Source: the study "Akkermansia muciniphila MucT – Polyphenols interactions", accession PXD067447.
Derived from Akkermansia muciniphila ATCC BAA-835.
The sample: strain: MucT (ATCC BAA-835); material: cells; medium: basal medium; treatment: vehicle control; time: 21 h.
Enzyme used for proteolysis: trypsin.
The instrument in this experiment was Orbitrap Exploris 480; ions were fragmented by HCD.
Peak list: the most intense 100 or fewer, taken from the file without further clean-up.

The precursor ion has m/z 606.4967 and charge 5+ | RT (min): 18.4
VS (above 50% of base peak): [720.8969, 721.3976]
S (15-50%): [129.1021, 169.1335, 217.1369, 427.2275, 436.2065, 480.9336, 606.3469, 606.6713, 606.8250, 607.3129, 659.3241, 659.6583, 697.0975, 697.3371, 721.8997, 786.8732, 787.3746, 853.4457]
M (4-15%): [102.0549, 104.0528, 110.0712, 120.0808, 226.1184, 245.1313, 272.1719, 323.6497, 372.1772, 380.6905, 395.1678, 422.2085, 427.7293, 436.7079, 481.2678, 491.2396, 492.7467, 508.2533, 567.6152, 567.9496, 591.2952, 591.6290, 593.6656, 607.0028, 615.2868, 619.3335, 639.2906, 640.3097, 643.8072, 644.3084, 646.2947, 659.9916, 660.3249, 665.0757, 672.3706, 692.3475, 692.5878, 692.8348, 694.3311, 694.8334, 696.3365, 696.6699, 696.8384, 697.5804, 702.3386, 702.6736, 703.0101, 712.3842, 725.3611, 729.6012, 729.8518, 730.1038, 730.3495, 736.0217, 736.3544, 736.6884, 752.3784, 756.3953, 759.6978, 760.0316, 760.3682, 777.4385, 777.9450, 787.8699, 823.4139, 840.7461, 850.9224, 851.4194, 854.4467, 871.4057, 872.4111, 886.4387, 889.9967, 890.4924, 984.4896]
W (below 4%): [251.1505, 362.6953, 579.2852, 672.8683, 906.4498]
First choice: LMAGHELATEGFAKGQTGSSAMPHKMNAR 99%
Formula: C127H206N40O40S3
Calculated monoisotopic mass: 3027.4477 Da
Precursor mass error: -0.2 ppm
Intensity explained: 37%
Bond coverage: 17 of 28
Protein match: Adenylosuccinate lyase (Amuc_1941, B2UNN8)
Protein positions: 260-288
Species: Akkermansia muciniphila
Measured neutral mass: 3027.447 Da
Residues whose order the peaks leave open: L1-M2, A3-E6, G15-Q16, G18-A21, M26-R29
Labelled peaks:
- 102.0549: imm. E
- 104.0528: imm. M
- 110.0712: imm. H
- 120.0808: imm. F
- 217.1369: a2
- 245.1313: b2
- 395.1678: AGHE internal
- 427.2275: y7 2+
- 427.7293: y7 2+ isotope
- 491.2396: y4
- 492.7467: y8 2+
- 567.6152: y16 3+
- 567.9496: y16 3+ isotope
- 591.2952: y17 3+
- 591.6290: y17 3+ isotope
- 619.3335: y5
- 639.2906: b6
- 640.3097: y18 3+
- 643.8072: y12 2+
- 644.3084: y12 2+ isotope
- 659.3241: y19 3+
- 659.6583: y19 3+ isotope
- 659.9916: y19 3+ 2nd isotope
- 660.3249: y19 3+ 3rd isotope
- 694.3311: y13 2+
- 694.8334: y13 2+ isotope
- 702.3386: y20 3+
- 702.6736: y20 3+ isotope
- 703.0101: y20 3+ 2nd isotope
- 736.0217: y21 3+
- 736.3544: y21 3+ isotope
- 736.6884: y21 3+ 2nd isotope
- 752.3784: b7
- 756.3953: y6
- 759.6978: y22 3+
- 760.0316: y22 3+ isotope
- 760.3682: y22 3+ 2nd isotope
- 786.8732: y15 2+
- 787.3746: y15 2+ isotope
- 787.8699: y15 2+ 2nd isotope
- 823.4139: b8
- 850.9224: y16 2+
- 851.4194: y16 2+ isotope
- 853.4457: y7
- 854.4467: y7 isotope
- 886.4387: y17 2+
- 906.4498: b9-H2O
- 984.4896: y8